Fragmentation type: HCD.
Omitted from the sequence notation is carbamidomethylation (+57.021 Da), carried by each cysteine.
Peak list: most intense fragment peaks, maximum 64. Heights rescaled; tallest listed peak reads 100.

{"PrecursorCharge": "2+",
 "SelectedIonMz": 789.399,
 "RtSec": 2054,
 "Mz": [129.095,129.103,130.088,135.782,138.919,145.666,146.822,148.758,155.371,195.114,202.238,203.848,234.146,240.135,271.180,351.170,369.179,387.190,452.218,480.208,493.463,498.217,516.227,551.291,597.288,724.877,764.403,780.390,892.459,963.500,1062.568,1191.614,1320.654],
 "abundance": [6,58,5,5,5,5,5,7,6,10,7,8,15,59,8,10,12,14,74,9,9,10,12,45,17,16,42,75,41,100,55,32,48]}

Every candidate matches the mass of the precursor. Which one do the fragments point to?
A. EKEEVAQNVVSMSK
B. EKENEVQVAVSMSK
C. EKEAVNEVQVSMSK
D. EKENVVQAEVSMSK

EKEEVAQNVVSMSK, choice A.

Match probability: 99%
Peaks accounted for:
- 234.146: y2
- 452.218: y4
- 551.291: y5
- 764.403: y7
- 892.459: y8
- 963.500: y9
- 1062.568: y10
- 1191.614: y11
- 1320.654: y12
- 724.877: y13^2
- 387.190: b3
- 516.227: b4
- 129.103: y1-18
- 130.088: y1-17
- 240.135: b2-18
- 369.179: b3-18
- 498.217: b4-18
- 597.288: b5-18
- 780.390: precursor-18^2